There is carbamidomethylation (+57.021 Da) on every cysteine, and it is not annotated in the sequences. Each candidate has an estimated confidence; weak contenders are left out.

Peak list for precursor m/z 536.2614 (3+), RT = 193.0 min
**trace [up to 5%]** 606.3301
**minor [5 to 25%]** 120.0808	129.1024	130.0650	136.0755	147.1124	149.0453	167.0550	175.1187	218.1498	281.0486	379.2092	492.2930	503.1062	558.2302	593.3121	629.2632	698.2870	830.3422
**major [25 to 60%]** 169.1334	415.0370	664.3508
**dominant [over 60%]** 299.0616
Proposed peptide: THGDFASNIAMMLAK (prob. 99%)
Molecular formula: C69H111N19O21S2; Error: -1.2 ppm; Share of listed intensity explained: 36%; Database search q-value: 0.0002; Organism: Pseudomonas putida; Neutral mass: 1605.762 Da
Fragment annotation: imm(F) at 120.08, y1-H2O at 129.10, y1 at 147.11, y2 at 218.15, b5 at 558.23, y5 at 593.31, b6 at 629.26, y6 at 664.35, b7-H2O at 698.29, b8 at 830.34

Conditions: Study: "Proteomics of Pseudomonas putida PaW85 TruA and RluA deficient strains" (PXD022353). The origin of the sample is Pseudomonas putida KT2440. Conditions of this sample: strain: PaW85 (KT2440 isogenic); material: whole cells; genotype: wild type; medium: M9 glucose + casamino acids; time: mid-log phase. Digestion protease: trypsin. Run on LTQ Orbitrap XL.